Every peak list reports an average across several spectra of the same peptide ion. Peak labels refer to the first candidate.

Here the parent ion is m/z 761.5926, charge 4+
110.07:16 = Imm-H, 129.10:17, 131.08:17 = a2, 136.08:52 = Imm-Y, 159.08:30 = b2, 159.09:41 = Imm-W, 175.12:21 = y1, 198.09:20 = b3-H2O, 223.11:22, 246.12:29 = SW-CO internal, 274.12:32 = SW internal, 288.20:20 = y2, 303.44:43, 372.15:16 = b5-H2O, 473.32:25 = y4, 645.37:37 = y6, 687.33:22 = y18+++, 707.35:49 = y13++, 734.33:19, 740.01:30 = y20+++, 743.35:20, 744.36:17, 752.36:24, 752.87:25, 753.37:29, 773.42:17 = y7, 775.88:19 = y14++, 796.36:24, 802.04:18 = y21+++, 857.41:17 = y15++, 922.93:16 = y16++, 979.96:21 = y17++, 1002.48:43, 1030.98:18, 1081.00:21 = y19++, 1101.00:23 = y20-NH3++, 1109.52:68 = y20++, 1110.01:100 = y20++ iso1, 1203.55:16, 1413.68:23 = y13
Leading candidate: GTGSSYSWGTTNMYHPDAIDEQGDGKIR (prob. 0.99)
Modifications: none; Formula: C129H191N37O47S; Calculated monoisotopic mass: 3042.3414 Da; Order taken from the database: G1-T2, G3-S7, P16-E21, G23-D24, G25-K26

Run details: The sample was obtained from Escherichia coli. Fragmentation by HCD.